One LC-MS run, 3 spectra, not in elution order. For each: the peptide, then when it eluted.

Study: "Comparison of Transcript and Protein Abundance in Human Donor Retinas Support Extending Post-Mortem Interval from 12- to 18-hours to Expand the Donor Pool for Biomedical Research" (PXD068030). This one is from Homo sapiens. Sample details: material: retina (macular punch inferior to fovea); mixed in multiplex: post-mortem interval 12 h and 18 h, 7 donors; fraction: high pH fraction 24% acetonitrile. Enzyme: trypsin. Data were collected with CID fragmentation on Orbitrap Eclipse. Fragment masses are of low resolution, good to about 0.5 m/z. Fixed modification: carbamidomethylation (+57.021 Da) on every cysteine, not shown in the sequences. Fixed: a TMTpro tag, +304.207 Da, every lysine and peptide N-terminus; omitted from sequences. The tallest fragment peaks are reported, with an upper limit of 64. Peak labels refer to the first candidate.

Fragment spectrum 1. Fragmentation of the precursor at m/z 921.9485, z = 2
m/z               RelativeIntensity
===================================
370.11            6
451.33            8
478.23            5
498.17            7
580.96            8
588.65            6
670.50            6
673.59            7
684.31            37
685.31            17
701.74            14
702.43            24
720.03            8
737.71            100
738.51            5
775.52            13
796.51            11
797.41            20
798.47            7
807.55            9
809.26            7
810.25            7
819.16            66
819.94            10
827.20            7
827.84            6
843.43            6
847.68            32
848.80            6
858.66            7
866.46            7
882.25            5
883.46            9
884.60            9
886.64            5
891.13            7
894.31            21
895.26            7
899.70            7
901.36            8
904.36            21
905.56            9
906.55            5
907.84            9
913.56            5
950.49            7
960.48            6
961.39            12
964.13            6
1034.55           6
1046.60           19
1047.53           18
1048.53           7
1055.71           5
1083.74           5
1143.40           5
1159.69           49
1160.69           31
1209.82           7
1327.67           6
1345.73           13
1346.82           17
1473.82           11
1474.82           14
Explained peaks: {"y3": 370.11, "y5": 498.17, "y7": 684.31, "y8": 797.41, "y9": 960.48, "y10": 1047.53, "b4": 796.51, "b5": 883.46, "b6": 1046.60, "b7": 1159.69, "b9": 1345.73, "b11": 1473.82, "b5-NH3": 866.46, "b9-H2O": 1327.67, "y7+i": 685.31, "y8+i": 798.47, "y10+i": 1048.53}
Top candidate: YTNLSYIGEGAYGM
ID confidence: high
tR = 84.2 min

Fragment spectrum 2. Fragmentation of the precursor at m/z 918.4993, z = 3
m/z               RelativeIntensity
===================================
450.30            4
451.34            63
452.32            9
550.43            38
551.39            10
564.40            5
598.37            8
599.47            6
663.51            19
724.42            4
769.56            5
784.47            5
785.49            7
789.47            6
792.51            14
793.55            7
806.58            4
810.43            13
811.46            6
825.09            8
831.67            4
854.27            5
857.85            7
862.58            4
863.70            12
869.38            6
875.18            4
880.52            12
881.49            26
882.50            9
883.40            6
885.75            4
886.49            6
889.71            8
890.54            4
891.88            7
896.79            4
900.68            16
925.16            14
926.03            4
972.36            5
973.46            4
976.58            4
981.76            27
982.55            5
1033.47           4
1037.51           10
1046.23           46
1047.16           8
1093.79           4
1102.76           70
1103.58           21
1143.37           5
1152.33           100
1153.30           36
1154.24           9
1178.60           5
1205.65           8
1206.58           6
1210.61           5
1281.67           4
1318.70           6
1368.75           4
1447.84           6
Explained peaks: {"y1": 451.34, "y2": 550.43, "y3": 663.51, "y4": 792.51, "y6": 976.58, "y12^2": 831.67, "b5": 810.43, "b6": 881.49, "b9": 1205.65, "b10": 1318.70, "b11": 1447.84, "b11^2": 724.42, "b13^2": 825.09, "b15^2": 925.16, "b16^2": 981.76, "b18^2": 1102.76, "b19^2": 1152.33, "b14-H2O^2": 880.52, "y16^2 or b17^2": 1046.23, "y1+i": 452.32, "y2+i": 551.39, "y4+i": 793.55, "b5+i": 811.46, "b6+i": 882.50, "b9+i": 1206.58}
Top candidate: DEGGFAPNILENSEALELVK
ID confidence: high
tR = 92.7 min

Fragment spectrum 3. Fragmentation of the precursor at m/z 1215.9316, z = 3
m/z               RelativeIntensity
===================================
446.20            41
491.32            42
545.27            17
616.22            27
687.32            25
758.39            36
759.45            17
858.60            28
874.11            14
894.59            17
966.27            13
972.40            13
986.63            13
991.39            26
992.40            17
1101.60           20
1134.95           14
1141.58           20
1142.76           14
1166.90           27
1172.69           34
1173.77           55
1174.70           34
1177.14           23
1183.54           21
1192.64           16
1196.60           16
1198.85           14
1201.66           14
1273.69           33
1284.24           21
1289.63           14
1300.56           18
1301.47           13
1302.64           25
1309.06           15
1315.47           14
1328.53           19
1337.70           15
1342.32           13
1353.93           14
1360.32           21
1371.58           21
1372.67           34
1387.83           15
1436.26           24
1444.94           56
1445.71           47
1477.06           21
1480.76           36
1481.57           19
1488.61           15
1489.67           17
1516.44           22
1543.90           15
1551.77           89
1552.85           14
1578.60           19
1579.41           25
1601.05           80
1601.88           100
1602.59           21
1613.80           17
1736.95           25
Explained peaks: {"y4": 446.20, "y5": 545.27, "y6": 616.22, "y7": 687.32, "y8": 758.39, "y10": 972.40, "y11": 1101.60, "y13": 1300.56, "y14": 1371.58, "y19^2": 966.27, "y30^2": 1578.60, "b2": 491.32, "b6": 991.39, "b8": 1201.66, "b9": 1302.64, "b11": 1488.61, "b19^2": 1173.77, "b22^2": 1337.70, "b24^2": 1444.94, "b28^2": 1601.05, "b8-H2O": 1183.54, "y23^2 or y12": 1172.69, "y26^2 or b22-H2O^2": 1328.53, "y8+i": 759.45, "b6+i": 992.40, "y13+i": 1301.47}
Top candidate: SVPCQDPITGENLASCLQAQAEDVAAAVEAAR
ID confidence: high
tR = 107.8 min